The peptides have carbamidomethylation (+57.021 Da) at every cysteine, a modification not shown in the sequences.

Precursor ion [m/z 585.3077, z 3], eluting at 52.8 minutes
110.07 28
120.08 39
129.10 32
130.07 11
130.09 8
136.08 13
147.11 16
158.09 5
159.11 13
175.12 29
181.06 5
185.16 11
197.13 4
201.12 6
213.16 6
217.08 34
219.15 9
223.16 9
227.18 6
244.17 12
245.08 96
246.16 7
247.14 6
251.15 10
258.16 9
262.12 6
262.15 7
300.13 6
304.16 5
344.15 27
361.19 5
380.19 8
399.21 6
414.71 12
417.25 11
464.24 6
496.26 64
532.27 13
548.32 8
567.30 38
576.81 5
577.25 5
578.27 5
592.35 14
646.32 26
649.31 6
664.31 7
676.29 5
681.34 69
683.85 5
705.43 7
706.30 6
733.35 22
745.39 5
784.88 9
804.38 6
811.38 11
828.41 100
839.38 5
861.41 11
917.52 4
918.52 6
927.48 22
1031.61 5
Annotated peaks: y1 (175.12), y2 (304.16), y3 (417.25), y4 (532.27), y5 (646.32), y6 (733.35), y7 (804.38), y8 (861.41), b2 (213.16), b5 (592.35), b6 (705.43), y1-NH3 (158.09), a2 (185.16), immonium H (110.07)
Peptide matches:
1. LVLHEISTGASNDLER | 99%
Elemental formula: C74H124N22O27; Theoretical neutral mass: 1752.9006 Da; Precursor error: +0.4 ppm; Matched intensity: 19%; Bond coverage: 11 of 15; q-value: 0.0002; Source protein: ATP-dependent zinc metalloprotease FtsH (hflB, A0A857DDS4); Protein positions: 482-497; Peptide ends: one end was not made by the enzyme; Residues the ladder does not order: L1-V2, L3-E5, S7-T8

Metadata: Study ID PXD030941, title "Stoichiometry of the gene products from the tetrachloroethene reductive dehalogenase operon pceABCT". The analysed material came from Dehalobacter restrictus. Digestion enzyme: trypsin. Fragmentation by HCD; spectra measured on Orbitrap Exploris 480.